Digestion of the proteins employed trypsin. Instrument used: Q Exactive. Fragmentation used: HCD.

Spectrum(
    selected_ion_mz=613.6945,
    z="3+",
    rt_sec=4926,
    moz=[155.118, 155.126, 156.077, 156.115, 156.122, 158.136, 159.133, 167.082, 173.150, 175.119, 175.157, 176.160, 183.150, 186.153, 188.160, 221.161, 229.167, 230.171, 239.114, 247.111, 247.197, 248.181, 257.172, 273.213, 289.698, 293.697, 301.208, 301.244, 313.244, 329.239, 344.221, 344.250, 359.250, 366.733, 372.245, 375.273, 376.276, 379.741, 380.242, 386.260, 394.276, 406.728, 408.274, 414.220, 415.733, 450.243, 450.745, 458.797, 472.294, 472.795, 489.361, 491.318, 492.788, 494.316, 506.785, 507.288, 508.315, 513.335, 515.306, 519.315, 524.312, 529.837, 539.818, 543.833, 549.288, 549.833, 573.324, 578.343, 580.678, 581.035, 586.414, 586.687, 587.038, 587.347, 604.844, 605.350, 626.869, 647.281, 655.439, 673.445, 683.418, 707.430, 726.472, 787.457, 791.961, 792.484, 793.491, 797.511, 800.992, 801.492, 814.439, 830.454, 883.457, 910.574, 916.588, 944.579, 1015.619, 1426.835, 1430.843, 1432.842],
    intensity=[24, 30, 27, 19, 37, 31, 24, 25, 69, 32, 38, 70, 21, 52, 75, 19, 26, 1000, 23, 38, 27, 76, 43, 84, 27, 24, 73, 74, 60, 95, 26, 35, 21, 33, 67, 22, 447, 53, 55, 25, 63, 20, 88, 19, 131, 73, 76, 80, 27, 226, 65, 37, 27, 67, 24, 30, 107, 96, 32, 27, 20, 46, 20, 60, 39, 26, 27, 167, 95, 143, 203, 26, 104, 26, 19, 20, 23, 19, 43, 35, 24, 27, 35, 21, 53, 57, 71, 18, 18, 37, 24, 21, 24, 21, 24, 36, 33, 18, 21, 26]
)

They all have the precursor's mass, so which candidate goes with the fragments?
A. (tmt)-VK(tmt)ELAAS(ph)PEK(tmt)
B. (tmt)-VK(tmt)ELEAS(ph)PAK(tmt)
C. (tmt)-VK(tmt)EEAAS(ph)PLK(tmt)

Answer: C, (tmt)-VK(tmt)EEAAS(ph)PLK(tmt). For the b and y ions, the match counts are 3 for A, 3 for B and 10 for C.

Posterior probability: 0.99
Fragment assignments: 230.171 -> tag ion, 376.276 -> y1, 472.795 -> b4(2+), 586.414 -> y3, 578.343 -> b7-98(2+), 581.035 -> precursor-98(3+), 508.315 -> b5(2+), 329.239 -> b1, 408.274 -> b3(2+), 301.244 -> a1, 489.361 -> y2, 543.833 -> b6(2+), 655.439 -> y4-98, 944.579 -> b4, 726.472 -> y5-98, 1015.619 -> b5, 916.588 -> a4, 683.418 -> b9-98(2+), 626.869 -> b8-98(2+), 359.250 -> y1-17, 797.511 -> y6-98